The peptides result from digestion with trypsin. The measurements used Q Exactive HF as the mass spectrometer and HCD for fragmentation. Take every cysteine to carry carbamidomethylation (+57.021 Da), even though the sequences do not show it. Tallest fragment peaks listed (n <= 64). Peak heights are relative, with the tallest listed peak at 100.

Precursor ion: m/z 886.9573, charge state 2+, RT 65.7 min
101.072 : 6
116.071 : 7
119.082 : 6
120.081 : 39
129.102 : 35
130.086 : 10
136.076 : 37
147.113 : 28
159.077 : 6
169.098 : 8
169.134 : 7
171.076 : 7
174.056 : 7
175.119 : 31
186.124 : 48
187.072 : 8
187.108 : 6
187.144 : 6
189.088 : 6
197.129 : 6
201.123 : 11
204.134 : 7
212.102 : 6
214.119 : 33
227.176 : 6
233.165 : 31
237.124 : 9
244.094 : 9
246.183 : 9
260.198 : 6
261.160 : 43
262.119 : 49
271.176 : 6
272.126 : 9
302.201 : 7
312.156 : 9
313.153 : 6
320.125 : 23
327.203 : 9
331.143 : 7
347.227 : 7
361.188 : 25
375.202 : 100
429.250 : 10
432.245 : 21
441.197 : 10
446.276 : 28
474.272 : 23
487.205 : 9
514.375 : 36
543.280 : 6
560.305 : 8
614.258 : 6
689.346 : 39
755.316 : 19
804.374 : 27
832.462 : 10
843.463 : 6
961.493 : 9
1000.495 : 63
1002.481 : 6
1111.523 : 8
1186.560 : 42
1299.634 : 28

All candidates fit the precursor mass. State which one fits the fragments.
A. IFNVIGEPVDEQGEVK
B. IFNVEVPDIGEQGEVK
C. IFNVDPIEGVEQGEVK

Answer: A
Count the b and y ions that match: 12 for A, 9 for B and 9 for C.

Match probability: 0.99
Peak assignments:
  101.072 immonium Q
  120.081 immonium F
  129.102 y1-H2O
  130.086 y1-NH3
  147.113 y1
  159.077 int GE-CO
  169.134 int PV-CO
  186.124 int NV-CO
  187.072 int GE
  197.129 int PV
  214.119 int NV
  233.165 a2
  246.183 y2
  261.160 b2
  262.119 int FN
  312.156 int PVD
  327.203 int NVI
  361.188 int FNV
  375.202 b3
  432.245 y4
  441.197 int EPVD
  446.276 a4
  474.272 b4
  543.280 y5-NH3
  560.305 y5
  689.346 y6
  804.374 y7
  1000.495 y9
  1111.523 y10-H2O
  1186.560 y11
  1299.634 y12